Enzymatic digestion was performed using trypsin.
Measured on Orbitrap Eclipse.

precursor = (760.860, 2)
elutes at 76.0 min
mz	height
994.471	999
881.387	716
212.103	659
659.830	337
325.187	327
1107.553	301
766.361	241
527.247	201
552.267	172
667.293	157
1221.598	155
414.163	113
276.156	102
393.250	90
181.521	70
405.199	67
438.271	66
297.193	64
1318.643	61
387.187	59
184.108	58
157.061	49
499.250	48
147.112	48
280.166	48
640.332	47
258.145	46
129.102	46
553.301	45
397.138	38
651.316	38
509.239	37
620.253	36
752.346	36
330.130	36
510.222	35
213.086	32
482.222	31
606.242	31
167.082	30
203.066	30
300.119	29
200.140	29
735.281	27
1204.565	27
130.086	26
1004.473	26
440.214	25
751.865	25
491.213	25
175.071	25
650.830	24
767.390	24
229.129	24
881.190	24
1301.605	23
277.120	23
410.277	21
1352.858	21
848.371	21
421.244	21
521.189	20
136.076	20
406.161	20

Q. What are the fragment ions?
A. 994.47: y8+; 881.39: y7+; 212.10: PN internal; 659.83: y11++; 325.19: PNI internal; 1107.55: y9+; 766.36: y6+; 527.25: b5+; 552.27: y4+; 667.29: y5+; 1221.60: y10+; 414.16: b4+; 276.16: y2+; 405.20: y3+; 438.27: PNII internal; 1318.64: y11+; 387.19: y3-H2O+; 184.11: PN-CO internal; 499.25: a5+; 147.11: y1+; 640.33: b6+; 258.15: y2-H2O+; 129.10: y1-H2O+; 553.30: PNIID internal; 397.14: b4-NH3+; 651.32: y11-NH3++; 509.24: b5-H2O+; 752.35: p-NH3++; 330.13: DVD internal; 510.22: b5-NH3+; 213.09: DP internal; 203.07: b2+; 300.12: b3+; 1204.57: y10-NH3+; 130.09: y1-NH3+; 440.21: DPNI internal; 491.21: VDFE internal; 175.07: a2+; 650.83: y11-H2O++; 277.12: FE internal; 521.19: DFEE internal; 406.16: FEE internal

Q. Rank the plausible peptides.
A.
1. SDPNIIDVDFEEK [99%]

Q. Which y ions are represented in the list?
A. y1, y2, y3, y4, y5, y6, y7, y8, y9, y10 and y11.

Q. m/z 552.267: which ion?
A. m/z 552.267: y4+, the last 4 residues (FEEK), charge 1+.

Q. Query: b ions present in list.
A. b2, b3, b4, b5 and b6.

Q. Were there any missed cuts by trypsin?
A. It has none.